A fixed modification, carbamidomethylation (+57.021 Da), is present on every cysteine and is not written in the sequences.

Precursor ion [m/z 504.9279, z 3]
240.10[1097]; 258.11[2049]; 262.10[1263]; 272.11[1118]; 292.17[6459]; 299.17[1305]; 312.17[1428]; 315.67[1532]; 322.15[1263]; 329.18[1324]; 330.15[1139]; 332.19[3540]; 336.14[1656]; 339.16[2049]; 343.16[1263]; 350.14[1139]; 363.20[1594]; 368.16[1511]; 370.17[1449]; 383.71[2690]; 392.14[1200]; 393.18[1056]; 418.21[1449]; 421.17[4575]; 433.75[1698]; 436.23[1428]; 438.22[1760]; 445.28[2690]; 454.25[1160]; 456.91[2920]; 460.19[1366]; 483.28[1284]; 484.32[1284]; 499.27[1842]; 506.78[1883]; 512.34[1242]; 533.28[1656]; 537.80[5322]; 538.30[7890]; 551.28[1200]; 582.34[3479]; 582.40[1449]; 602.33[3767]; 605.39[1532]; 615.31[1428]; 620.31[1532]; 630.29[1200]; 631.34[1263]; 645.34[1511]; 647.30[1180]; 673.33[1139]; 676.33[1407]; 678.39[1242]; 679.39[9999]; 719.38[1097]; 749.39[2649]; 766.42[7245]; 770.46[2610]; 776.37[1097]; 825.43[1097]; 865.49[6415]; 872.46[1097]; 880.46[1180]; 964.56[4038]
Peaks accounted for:
m/z 679.39: y6+
m/z 538.30: y10-NH3++
m/z 766.42: y7+
m/z 865.49: y8+
m/z 537.80: y10-H2O++
m/z 421.17: b4+
m/z 964.56: y9+
m/z 602.33: y11-H2O++
m/z 582.34: y5+
m/z 383.71: y7++
m/z 445.28: y4+
m/z 749.39: y7-NH3+
m/z 258.11: internal EQ
m/z 499.27: p-NH3+++
m/z 436.23: internal HIGQ
m/z 299.17: internal IGQ
m/z 322.15: internal SPH
m/z 630.29: b6-H2O+
Best hit: AGYEQVVSPHIGQK
ID confidence: 90%
Theoretical neutral mass: 1511.7732 Da
Error: -7.5 ppm
Bond coverage: 7 of 13
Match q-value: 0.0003
Protein match: Threonine--tRNA ligase (thrS, A5FP01)
Protein's organism: Flavobacterium johnsoniae
Measured neutral mass: 1511.762 Da

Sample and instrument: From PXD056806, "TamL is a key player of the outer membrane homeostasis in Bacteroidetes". The specimen is from Flavobacterium johnsoniae. The sample: medium: CYE medium. Digested with trypsin. Data were collected on timsTOF Pro.